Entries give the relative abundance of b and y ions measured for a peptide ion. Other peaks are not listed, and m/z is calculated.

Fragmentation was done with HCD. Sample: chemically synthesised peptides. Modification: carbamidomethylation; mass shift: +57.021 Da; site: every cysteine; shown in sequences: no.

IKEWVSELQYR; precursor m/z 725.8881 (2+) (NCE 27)
1337.685:12 [y10+];1276.657:11 [b10+];1209.590:1000 [y9+];1113.594:18 [b9+];
1080.547:581 [y8+];985.535:23 [b8+];894.468:516 [y7+];872.451:31 [b7+];
795.400:817 [y6+];743.409:22 [b6+];708.367:139 [y5+];669.346:572 [y10++];
656.377:169 [b5+];605.299:5 [y9++];579.325:127 [y4+];557.308:101 [b4+];
557.301:101 [b9++];540.777:10 [y8++];466.241:76 [y3+];447.738:5 [y7++];
371.229:342 [b3+];338.182:56 [y2+];242.186:436 [b2+];175.119:45 [y1+]

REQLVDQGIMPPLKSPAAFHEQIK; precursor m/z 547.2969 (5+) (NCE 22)
932.511:69 [y17++];926.469:37 [b8+];895.485:23 [b16++];847.458:122 [y15++];
781.938:295 [y14++];741.389:139 [b6+];739.395:20 [b13++];739.393:20 [b20+++];
733.412:66 [y13++];703.038:677 [y19+++];664.696:228 [y18+++];634.327:45 [b11++];
626.362:406 [b5+];622.010:868 [y17+++];603.003:138 [y16+++];565.308:389 [y15+++];
527.294:1000 [b4+];521.628:257 [y14+++];520.780:21 [y9++];463.738:59 [b8++];
435.227:24 [b7++];414.210:321 [b3+];371.198:66 [b6++];313.685:211 [b5++];
286.151:22 [b2+];264.150:66 [b4++];147.113:21 [y1+]

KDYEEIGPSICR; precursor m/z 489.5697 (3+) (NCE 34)
835.383:70 [b7+];802.424:39 [y7+];778.362:54 [b6+];689.340:741 [y6+];
665.278:663 [b5+];632.318:773 [y5+];535.266:1000 [y4+];448.234:288 [y3+];
407.193:64 [b3+];345.174:83 [y6++];335.150:238 [y2+];316.663:505 [y5++];
244.129:121 [b2+];175.119:174 [y1+]

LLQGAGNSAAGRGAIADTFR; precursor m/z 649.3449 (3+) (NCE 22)
916.972:30 [y19++];883.463:20 [b10+];860.430:662 [y18++];850.442:13 [y8+];
796.400:1000 [y17++];793.420:11 [y7+];767.890:131 [y16++];762.400:12 [b17++];
732.371:398 [y15++];722.383:34 [y6+];703.860:68 [y14++];669.368:13 [b15++];
646.839:97 [y13++];612.826:23 [b14++];609.299:31 [y5+];603.323:43 [y12++];
567.804:44 [y11++];548.797:11 [b12++];540.314:8 [b6+];538.262:21 [y4+];
532.286:39 [y10++];483.293:61 [b5+];423.235:36 [y3+];412.255:29 [b4+];
361.695:12 [y6++];355.234:206 [b3+];227.175:270 [b2+];175.119:10 [y1+]